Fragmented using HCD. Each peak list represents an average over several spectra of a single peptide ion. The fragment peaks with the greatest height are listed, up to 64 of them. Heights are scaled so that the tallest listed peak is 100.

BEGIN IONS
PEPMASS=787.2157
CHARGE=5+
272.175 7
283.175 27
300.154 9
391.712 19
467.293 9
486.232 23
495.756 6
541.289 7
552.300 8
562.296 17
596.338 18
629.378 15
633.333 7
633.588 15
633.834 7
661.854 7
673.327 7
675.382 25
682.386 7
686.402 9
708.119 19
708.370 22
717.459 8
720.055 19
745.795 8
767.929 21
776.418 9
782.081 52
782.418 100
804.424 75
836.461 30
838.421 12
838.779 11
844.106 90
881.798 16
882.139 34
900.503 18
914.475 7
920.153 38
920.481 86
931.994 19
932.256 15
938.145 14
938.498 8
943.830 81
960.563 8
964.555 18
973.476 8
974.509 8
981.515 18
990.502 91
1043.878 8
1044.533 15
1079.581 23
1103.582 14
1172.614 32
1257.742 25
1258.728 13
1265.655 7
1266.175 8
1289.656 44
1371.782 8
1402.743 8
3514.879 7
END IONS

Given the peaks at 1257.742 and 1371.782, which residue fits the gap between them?
The match is asparagine (N): gap 114.040, residue mass 114.043.

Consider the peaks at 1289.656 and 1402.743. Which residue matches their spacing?
Delta = 113.087; match: leucine or isoleucine (L/I) (residue mass 113.084).

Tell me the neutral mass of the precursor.
3931.042 Da = 5 × (m/z − 1.00728).

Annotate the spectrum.
717.459 -> y6 | 960.563 -> y8 +KD | 1257.742 -> y11 +PSL | 629.378 -> y11^2+ | 1371.782 -> y12 +N | 686.402 -> y12^2+ | 767.929 -> y13^2+ +Y | 836.461 -> y14^2+ +H | 900.503 -> y15^2+ +K | 964.555 -> y16^2+ +K | 1079.581 -> y18^2+ +DD | 720.055 -> y18^3+ | 1172.614 -> y19^2+ +W | 782.081 -> y19^3+ | 1265.655 -> y20^2+ +W | 844.106 -> y20^3+ | 881.798 -> y21^3+ +I | 920.153 -> y22^3+ +D | 943.830 -> y23^3+ +A | 981.515 -> y24^3+ +L | 562.296 -> b6 | 675.382 -> b7 +L | 804.424 -> b8 +E | 990.502 -> b9 +W | 495.756 -> b9^2+ | 1103.582 -> b10 +L | 552.300 -> b10^2+ | 1289.656 -> b12 +AD | 1402.743 -> b13 +I | 272.175 -> y5-H2O^2+ | 973.476 -> b9-NH3 | 776.418 -> a8 | 283.175 -> internal PGK | 300.154 -> internal LAD | 467.293 -> internal PGKAL | 486.232 -> internal WLAD | 541.289 -> internal PSLKD | 596.338 -> internal PGKALE | 782.418 -> y19^3+ iso1 | 882.139 -> y21^3+ iso1 | 920.481 -> y22^3+ iso1 | 1258.728 -> y11 iso1 | 1266.175 -> y20^2+ iso1

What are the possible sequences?
Q(pyro)PPGKALEWLADIWWDDKKHYNPSLKDRLTISK (confidence 0.99)

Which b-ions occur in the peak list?
b6, b7, b8, b9, b10, b12 and b13.